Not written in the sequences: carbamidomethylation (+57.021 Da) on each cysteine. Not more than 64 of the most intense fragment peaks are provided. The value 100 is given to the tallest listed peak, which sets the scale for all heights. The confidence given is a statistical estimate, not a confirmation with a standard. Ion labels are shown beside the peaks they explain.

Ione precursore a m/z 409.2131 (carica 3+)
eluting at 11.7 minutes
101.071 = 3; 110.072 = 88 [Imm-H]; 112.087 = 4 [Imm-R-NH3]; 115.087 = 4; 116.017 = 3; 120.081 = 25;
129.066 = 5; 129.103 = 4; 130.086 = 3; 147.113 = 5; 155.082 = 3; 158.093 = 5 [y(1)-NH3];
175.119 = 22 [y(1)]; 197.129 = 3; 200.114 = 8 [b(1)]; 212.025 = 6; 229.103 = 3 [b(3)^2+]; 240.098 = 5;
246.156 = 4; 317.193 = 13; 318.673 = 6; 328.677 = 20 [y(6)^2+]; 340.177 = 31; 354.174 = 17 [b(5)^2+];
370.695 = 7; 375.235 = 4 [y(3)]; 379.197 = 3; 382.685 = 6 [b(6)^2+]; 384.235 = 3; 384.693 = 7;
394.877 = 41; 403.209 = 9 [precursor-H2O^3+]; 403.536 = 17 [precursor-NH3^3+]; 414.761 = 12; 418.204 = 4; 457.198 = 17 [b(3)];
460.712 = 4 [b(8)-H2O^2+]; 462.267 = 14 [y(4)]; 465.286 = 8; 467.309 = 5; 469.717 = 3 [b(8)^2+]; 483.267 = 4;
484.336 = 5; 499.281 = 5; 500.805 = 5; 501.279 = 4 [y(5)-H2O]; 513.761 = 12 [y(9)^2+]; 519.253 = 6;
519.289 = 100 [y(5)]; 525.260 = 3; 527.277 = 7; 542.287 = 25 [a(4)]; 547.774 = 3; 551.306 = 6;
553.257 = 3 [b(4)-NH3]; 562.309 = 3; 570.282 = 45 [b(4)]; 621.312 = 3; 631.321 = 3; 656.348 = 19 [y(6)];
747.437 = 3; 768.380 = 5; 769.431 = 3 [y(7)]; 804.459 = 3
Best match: (+43.01)-RPCLHGSSLR
Confidence: secure
PTMs: carbamylation on the N-terminus | Molecular formula: C49H84N20O15S | Share of listed intensity explained: 62% | Bond coverage: 8 of 9 | Organism: Homo sapiens | Measured neutral mass: 1224.617 Da

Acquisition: Sample organism: Homo sapiens. Peptides were generated by digestion with trypsin. Precursors were fragmented using HCD.